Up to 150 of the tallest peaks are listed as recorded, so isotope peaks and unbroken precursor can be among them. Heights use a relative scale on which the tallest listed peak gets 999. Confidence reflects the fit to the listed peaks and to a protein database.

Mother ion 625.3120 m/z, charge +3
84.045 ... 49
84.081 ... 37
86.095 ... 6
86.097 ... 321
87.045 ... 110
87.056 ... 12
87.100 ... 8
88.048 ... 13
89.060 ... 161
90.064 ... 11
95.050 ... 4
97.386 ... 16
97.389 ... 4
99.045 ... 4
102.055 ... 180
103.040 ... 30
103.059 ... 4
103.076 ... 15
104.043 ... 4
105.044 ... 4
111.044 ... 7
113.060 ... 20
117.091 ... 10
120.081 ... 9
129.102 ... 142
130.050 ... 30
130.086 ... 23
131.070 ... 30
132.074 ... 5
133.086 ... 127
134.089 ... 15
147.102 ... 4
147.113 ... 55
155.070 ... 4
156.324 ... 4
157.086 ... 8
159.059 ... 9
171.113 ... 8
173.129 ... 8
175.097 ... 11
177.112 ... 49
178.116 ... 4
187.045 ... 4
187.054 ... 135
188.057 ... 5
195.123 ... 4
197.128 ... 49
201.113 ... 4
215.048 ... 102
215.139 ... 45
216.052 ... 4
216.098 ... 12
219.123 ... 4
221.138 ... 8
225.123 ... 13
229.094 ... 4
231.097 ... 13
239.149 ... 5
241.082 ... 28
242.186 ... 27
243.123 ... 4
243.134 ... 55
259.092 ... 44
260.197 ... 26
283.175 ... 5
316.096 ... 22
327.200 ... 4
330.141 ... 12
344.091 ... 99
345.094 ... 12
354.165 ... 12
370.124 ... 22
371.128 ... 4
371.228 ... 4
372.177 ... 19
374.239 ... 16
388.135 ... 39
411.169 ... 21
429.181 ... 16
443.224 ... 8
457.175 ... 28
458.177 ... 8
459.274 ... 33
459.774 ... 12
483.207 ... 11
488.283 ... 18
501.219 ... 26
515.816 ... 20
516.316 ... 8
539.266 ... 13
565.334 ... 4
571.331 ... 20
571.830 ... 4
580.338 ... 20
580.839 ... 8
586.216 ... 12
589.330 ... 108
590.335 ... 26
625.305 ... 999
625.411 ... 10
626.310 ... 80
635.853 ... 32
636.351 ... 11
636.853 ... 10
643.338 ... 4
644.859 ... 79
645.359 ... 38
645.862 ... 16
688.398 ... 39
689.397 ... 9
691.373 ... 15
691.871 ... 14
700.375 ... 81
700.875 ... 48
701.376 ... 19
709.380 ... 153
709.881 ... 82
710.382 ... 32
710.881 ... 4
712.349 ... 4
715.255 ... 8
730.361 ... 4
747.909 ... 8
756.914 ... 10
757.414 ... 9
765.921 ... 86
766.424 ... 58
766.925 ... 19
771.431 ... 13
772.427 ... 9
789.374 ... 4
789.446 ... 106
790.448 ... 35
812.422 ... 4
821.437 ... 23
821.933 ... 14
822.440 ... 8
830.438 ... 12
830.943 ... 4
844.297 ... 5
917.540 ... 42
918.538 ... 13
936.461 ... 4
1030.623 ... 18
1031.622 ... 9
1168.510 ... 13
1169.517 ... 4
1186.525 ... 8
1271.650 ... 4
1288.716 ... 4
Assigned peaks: {"84.045": "Imm-E-H2O", "84.081": "Imm-K-NH3", "86.097": "Imm-L/I", "87.056": "Imm-N", "87.100": "Imm-L/I isotope", "102.055": "Imm-E", "103.059": "Imm-E isotope", "129.102": "y1-H2O", "130.086": "y1-NH3", "147.113": "y1", "187.054": "a2", "188.057": "a2 isotope", "215.048": "b2", "215.139": "int EL-CO", "216.052": "b2 isotope", "216.098": "int TN", "225.123": "int EL-H2O", "229.094": "int NN", "231.097": "int EE-CO", "241.082": "int EE-H2O", "242.186": "y2-H2O", "243.134": "int EL", "259.092": "int EE", "260.197": "y2", "316.096": "a3", "330.141": "int TNN", "344.091": "b3", "345.094": "b3 isotope", "354.165": "int ELE-H2O", "370.124": "int EEE-H2O", "371.128": "int EEE-H2O isotope", "371.228": "int ELK", "372.177": "int ELE", "374.239": "y3", "388.135": "int EEE", "429.181": "a4", "443.224": "int TNNL", "457.175": "b4", "458.177": "b4 isotope", "459.274": "y8²⁺", "459.774": "y8²⁺ isotope", "488.283": "y4", "501.219": "int ELEE", "515.816": "y9²⁺", "516.316": "y9²⁺ isotope", "580.338": "y10²⁺", "580.839": "y10²⁺ isotope", "586.216": "b5", "589.330": "y5", "590.335": "y5 isotope", "635.853": "y11-H2O²⁺", "636.351": "y11-H2O²⁺ isotope", "636.853": "y11-H2O²⁺ 2nd isotope", "644.859": "y11²⁺", "645.359": "y11²⁺ isotope", "645.862": "y11²⁺ 2nd isotope", "688.398": "y6", "689.397": "y6 isotope", "700.375": "y12-H2O²⁺", "700.875": "y12-H2O²⁺ isotope", "701.376": "y12-H2O²⁺ 2nd isotope", "709.380": "y12²⁺", "709.881": "y12²⁺ isotope", "710.382": "y12²⁺ 2nd isotope", "710.881": "y12²⁺ 3rd isotope", "715.255": "b6", "756.914": "y13-H2O²⁺", "757.414": "y13-H2O²⁺ isotope", "765.921": "y13²⁺", "766.424": "y13²⁺ isotope", "766.925": "y13²⁺ 2nd isotope", "771.431": "y7-H2O", "772.427": "y7-H2O isotope", "789.446": "y7", "790.448": "y7 isotope", "821.437": "y14-H2O²⁺", "821.933": "y14-H2O²⁺ isotope", "822.440": "y14-H2O²⁺ 2nd isotope", "830.438": "y14²⁺", "830.943": "y14²⁺ isotope", "844.297": "b7", "917.540": "y8", "918.538": "y8 isotope", "1030.623": "y9", "1031.622": "y9 isotope", "1168.510": "b10-H2O", "1169.517": "b10-H2O isotope", "1186.525": "b10", "1288.716": "y11"}
Best hit: C(+39.99)AELEEELKTVTNNLK
P(correct): 75%

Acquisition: Taxon: Homo sapiens. Experimental condition: material: liver tissue; extract: insoluble fraction (RIPA pellet re-extraction). Enzymatic digestion was performed using trypsin. Instrument: Q Exactive Plus (fragmentation by HCD).